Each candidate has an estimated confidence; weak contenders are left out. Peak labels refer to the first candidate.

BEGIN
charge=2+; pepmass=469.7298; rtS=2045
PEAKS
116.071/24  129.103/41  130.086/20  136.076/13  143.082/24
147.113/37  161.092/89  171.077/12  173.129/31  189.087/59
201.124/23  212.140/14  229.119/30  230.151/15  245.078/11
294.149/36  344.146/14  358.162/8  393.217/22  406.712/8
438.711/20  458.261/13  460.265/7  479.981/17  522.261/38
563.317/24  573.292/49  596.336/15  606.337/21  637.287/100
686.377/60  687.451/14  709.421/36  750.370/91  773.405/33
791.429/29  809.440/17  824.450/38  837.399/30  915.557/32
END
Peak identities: y1-H2O (129.103) | y1-NH3 (130.086) | y1 (147.113) | a2 (161.092) | b2-H2O (171.077) | int SL-CO (173.129) | b2 (189.087) | int SL (201.124) | int LD (229.119) | y2-CH4SO (230.151) | int DE (245.078) | y2 (294.149) | int DEV (344.146) | int LDE (358.162) | y3 (393.217) | y4-CH4SO (458.261) | y4 (522.261) | y5-CH4SO (573.292) | y5 (637.287) | y6-CH4SO (686.377) | y6 (750.370) | y7-CH4SO (773.405) | y7 (837.399)
First choice: TSLDEVM[+15.9949]K
Estimated probability: 99%
Molecular formula: C38H67N9O16S; Calculated monoisotopic mass: 937.4426 Da; Matched intensity: 71%; Protein: Leucine-rich repeat-containing protein 4 (LRRC4, Q9HBW1); Taxon: Homo sapiens; Precursor neutral mass: 937.445 Da

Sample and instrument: Organism: Homo sapiens. The peptide ions were fragmented by HCD.